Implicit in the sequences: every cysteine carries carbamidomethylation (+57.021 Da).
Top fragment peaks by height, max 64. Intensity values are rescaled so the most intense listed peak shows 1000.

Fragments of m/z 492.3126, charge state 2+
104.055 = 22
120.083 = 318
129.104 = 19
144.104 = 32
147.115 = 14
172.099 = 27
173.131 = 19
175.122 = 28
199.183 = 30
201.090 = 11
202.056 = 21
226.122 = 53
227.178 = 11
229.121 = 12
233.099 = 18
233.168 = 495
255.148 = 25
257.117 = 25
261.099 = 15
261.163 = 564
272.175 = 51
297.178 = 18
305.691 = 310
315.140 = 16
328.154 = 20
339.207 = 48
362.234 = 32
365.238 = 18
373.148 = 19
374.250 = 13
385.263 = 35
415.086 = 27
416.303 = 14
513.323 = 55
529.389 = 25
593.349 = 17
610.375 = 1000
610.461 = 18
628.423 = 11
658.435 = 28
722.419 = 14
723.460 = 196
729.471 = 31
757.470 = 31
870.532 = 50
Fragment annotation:
175.122: y1
272.175: y2
385.263: y3
513.323: y4
610.375: y5
305.691: y5++
723.460: y6
362.234: y6++
870.532: y7
261.163: b2
374.250: b3
255.148: y2-NH3
593.349: y5-NH3
297.178: y5-NH3++
233.168: a2
226.122: int PQ
339.207: int IPQ
120.083: imm. F
Match: LFIPQIPR
Assignment confidence: 0.99
Modified residues: none; Chemical formula: C48H78N12O10; Monoisotopic mass: 982.5964 Da; Precursor error: +14.5 ppm; Neutral mass: 982.611 Da

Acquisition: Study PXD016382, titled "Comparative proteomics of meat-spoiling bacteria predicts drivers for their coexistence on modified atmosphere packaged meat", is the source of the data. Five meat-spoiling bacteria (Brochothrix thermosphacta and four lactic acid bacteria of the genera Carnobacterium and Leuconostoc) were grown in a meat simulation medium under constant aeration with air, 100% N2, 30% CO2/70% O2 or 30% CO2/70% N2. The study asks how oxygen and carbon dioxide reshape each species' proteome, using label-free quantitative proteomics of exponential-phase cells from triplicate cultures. Cells lysed in 8 M urea by bead beating, reduced (DTT), alkylated (chloroacetamide), trypsin digested, desalted; nanoLC C18 50 min gradient on Q Exactive HF-X, DDA, HCD, positive mode, label-free quantification. Conditions of this sample: material: bacterial cells; medium: meat simulation medium; time: exponential growth phase. Protease: trypsin. Fragmentation by HCD; spectra measured on Q Exactive HF-X.